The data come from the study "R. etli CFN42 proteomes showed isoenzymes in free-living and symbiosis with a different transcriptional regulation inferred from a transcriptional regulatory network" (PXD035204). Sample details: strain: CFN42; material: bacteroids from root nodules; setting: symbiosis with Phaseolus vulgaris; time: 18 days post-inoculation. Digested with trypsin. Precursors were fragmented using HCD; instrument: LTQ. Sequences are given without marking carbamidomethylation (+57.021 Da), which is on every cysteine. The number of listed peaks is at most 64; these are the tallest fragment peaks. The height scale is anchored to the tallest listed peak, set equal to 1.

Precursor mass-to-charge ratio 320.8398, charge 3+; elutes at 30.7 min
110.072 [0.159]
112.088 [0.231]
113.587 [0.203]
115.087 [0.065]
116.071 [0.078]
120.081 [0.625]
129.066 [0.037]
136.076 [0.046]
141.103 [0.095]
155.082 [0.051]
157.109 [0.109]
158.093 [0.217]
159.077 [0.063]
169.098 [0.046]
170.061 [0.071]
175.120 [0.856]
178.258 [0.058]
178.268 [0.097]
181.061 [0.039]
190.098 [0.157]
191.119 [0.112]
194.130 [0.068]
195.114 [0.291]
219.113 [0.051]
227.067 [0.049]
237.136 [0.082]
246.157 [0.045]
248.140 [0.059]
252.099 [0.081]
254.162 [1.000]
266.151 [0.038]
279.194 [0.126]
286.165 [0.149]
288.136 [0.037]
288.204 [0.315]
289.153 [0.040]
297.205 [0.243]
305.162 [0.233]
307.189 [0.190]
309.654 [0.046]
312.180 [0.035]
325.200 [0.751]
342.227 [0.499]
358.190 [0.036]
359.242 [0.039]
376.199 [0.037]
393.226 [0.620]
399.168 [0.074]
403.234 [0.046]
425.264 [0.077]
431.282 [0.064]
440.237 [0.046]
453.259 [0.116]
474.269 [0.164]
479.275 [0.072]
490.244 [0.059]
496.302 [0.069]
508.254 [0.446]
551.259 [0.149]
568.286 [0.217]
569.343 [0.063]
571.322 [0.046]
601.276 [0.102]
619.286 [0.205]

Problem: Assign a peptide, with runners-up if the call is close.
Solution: RPAQDAFR - 0.99

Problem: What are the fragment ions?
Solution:
ion	m/z
y_1 +R	175.120
y_3 +AF	393.226
y_4 +D	508.254
b_2 +RP	254.162
b_3 +A	325.200
b_4 +Q	453.259
b_5 +D	568.286
y_1-H2O	157.109
y_1-NH3	158.093
y_2-NH3	305.162
y_3-NH3	376.199
y_4-H2O	490.244
y_5-NH3	619.286
y_5-H2O^2	309.654
b_2-NH3	237.136
b_3-H2O	307.189
b_5-NH3	551.259
a_3	297.205
a_4	425.264
internal PA-CO	141.103
internal PA	169.098
internal AF-CO	191.119
internal AF	219.113
immonium R-NH3	112.088
immonium F	120.081

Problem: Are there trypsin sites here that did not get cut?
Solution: Missed sites: 0.

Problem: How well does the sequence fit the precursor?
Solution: m/z (calc) = 320.8385; error = +4.0 ppm.

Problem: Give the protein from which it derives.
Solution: Protein HflK (hflK, Q2K6H0), residues 191 to 198.

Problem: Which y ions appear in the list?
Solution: y1, y3 and y4.